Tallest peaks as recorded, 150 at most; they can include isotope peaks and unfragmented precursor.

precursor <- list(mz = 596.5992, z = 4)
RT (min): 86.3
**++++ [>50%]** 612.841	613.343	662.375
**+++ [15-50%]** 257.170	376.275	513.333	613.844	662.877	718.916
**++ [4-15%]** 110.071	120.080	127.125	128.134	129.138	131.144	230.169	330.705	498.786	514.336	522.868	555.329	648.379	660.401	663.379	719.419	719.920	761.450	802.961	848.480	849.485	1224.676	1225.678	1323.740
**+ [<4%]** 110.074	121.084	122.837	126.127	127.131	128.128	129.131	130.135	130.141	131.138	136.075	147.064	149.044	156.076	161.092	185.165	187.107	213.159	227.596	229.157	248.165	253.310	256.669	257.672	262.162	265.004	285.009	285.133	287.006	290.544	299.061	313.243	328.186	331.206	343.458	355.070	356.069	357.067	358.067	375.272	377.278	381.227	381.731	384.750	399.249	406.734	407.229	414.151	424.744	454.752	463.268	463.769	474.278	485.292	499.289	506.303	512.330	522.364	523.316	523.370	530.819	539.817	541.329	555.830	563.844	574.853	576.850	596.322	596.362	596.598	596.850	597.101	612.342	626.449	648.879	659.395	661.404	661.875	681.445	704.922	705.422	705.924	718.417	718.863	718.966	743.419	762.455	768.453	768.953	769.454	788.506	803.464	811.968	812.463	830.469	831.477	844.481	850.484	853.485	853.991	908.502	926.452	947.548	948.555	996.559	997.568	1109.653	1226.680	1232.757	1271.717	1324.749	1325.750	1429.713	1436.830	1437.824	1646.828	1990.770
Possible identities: {"[+229.1629]-ARPLEEALDVIVSTFHK[+229.1629]": "99%"}
Mass error: +0.0 ppm
Share of listed intensity explained: 87%
Bond coverage: 12 of 16
From protein: Protein S100-A4 (S100a4, P07091)
Position in protein: 2-18
Neutral mass: 2382.368 Da
Order taken from the database: A1-R2, P3-E6
Annotated peaks: imm H = 110.071 | imm F = 120.080 | imm F isotope = 121.084 | reporter = 126.127 | reporter = 127.125 | reporter = 127.131 | reporter = 128.128 | reporter = 128.134 | reporter = 129.131 | reporter = 129.138 | reporter = 130.135 | reporter = 130.141 | reporter = 131.138 | reporter = 131.144 | int. VI-28 = 185.165 | int. VS = 187.107 | int. VI = 213.159 | b2^2+ = 229.157 | tag ion = 230.169 | y2^2+ = 257.170 | y2^2+ isotope = 257.672 | int. FH = 285.133 | int. LDV = 328.186 | y3^2+ = 330.705 | y3^2+ isotope = 331.206 | y1 = 376.275 | y1 isotope = 377.278 | y4^2+ = 381.227 | y4^2+ isotope = 381.731 | y5^2+ = 424.744 | b6-17^2+ = 454.752 | b6^2+ = 463.268 | b6^2+ isotope = 463.769 | y6^2+ = 474.278 | b7^2+ = 498.786 | b7^2+ isotope = 499.289 | y2 = 513.333 | y2 isotope = 514.336 | y7^2+ = 530.819 | b8^2+ = 555.329 | b8^2+ isotope = 555.830 | parent^4+ = 596.598 | parent^4+ isotope = 596.850 | parent^4+ 2nd isotope = 597.101 | b9^2+ = 612.841 | b9^2+ isotope = 613.343 | b9^2+ 2nd isotope = 613.844 | y3 = 660.401 | y3 isotope = 661.404 | b10^2+ = 662.375 | b10^2+ isotope = 662.877 | b10^2+ 2nd isotope = 663.379 | b11^2+ = 718.916 | b11^2+ isotope = 719.419 | b11^2+ 2nd isotope = 719.920 | y4 = 761.450 | y4 isotope = 762.455 | b12^2+ = 768.453 | b12^2+ isotope = 768.953 | b12^2+ 2nd isotope = 769.454 | b13-18^2+ = 802.961 | b13-18^2+ isotope = 803.464 | b13^2+ = 811.968 | b13^2+ isotope = 812.463 | y5-18 = 830.469 | y5-18 isotope = 831.477 | y5 = 848.480 | y5 isotope = 849.485 | y5 2nd isotope = 850.484 | b14-18^2+ = 853.485 | b14-18^2+ isotope = 853.991 | b6-17 = 908.502 | y6 = 947.548 | y6 isotope = 948.555 | b7 = 996.559 | b7 isotope = 997.568 | b8 = 1109.653 | b9 = 1224.676 | b9 isotope = 1225.678 | b9 2nd isotope = 1226.680 | b10 = 1323.740 | b10 isotope = 1324.749 | b10 2nd isotope = 1325.750 | b11 = 1436.830 | b11 isotope = 1437.824

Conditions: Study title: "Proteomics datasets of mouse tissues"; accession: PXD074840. Taxon: Mus musculus. Tissue lysis in RIPA, acetone precipitation, trypsin digestion, TMT11plex labelling, ZIC-HILIC glycopeptide enrichment; Vanquish Neo nanoLC, Orbitrap Exploris 240, DDA stepped HCD. Sample details: strain: C57BL/6N; sex: male and female mixed in TMT set. enzyme=trypsin. Spectra were recorded on Orbitrap Exploris 240 using HCD fragmentation.